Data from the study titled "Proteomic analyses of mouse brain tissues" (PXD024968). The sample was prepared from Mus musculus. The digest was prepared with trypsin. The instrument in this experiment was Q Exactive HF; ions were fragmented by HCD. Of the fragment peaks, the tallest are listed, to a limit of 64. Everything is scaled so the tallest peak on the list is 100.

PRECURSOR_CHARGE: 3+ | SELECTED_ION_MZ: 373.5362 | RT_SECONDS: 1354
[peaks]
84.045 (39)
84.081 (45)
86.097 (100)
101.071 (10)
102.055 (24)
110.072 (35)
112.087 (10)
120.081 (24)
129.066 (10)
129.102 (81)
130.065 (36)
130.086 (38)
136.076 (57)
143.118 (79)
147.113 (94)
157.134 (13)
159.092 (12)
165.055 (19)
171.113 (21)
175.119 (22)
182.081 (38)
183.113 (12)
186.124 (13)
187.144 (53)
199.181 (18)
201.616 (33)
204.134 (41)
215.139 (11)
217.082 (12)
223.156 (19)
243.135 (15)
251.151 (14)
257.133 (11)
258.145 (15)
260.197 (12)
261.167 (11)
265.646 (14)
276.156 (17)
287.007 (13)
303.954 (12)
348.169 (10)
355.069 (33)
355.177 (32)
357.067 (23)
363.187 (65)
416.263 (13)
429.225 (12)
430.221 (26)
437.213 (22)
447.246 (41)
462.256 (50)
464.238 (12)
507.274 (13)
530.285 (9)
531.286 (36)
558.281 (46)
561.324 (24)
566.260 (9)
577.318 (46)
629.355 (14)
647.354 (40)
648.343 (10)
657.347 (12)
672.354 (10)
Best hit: RSWQVVSEK (very high, 99%)
Organism: Mus musculus; Precursor neutral mass: 1117.587 Da; Residues whose order the peaks leave open: R1-W3
Ion assignments: 84.05 is imm(E-H2O); 84.08 is imm(K-NH3); 101.07 is imm(Q); 102.06 is imm(E); 112.09 is imm(R-NH3); 129.10 is y1-H2O; 130.09 is y1-NH3; 147.11 is y1; 159.09 is imm(W); 258.15 is y2-H2O; 276.16 is y2; 363.19 is y3; 429.23 is y7-H2O²⁺; 430.22 is b3; 462.26 is y4; 530.29 is a4; 558.28 is b4; 561.32 is y5; 629.36 is a5; 657.35 is b5; 672.35 is y6-NH3